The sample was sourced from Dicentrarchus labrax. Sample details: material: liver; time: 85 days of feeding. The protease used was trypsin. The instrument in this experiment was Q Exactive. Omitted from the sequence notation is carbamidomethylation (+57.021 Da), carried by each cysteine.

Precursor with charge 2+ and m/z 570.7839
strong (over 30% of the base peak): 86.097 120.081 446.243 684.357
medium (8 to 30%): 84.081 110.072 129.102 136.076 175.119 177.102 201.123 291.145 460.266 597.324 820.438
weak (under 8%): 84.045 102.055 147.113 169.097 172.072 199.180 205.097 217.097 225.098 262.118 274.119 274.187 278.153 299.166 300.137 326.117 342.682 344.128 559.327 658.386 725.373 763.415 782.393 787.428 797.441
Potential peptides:
  NPFGQFFGAR [90%]
Chemical formula: C54H73N15O13
Theoretical neutral mass: 1139.5512 Da
Intensity explained: 20%
Cleavages seen: 3 of 9
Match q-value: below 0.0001
Source protein: J domain-containing protein (dnajb1b, A0A8C4HUC4)
Protein's organism: Dicentrarchus labrax
Measured neutral mass: 1139.553 Da
Order taken from the database: N1-F3, Q5-A9
Assignments:
  84.045 Q-17 immonium
  120.081 F immonium
  175.119 y1
  725.373 y6
  782.393 y7